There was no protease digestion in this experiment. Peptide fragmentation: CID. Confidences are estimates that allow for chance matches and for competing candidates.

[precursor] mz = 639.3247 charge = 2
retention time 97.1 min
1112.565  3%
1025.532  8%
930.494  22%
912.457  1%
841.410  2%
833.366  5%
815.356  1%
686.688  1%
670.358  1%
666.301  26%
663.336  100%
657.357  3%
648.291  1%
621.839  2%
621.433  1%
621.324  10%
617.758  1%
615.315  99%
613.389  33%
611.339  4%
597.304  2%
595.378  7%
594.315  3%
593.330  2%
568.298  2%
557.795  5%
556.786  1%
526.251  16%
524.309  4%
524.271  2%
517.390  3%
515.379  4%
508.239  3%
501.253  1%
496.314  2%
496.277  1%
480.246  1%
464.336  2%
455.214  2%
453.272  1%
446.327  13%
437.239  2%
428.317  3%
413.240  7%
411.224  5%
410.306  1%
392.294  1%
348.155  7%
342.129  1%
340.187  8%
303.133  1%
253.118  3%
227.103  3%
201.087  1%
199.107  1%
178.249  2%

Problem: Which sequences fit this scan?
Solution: AEFPGLPEALSF (prob. 0.99)

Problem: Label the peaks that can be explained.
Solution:
199.107 → int PE-CO
201.087 → b2
227.103 → int PE
253.118 → y2
340.187 → int LPE
348.155 → b3
411.224 → int LPEA
437.239 → y4
597.304 → b6-H2O
615.315 → b6
663.336 → y6
841.410 → b8
930.494 → y9
1025.532 → b10
1112.565 → b11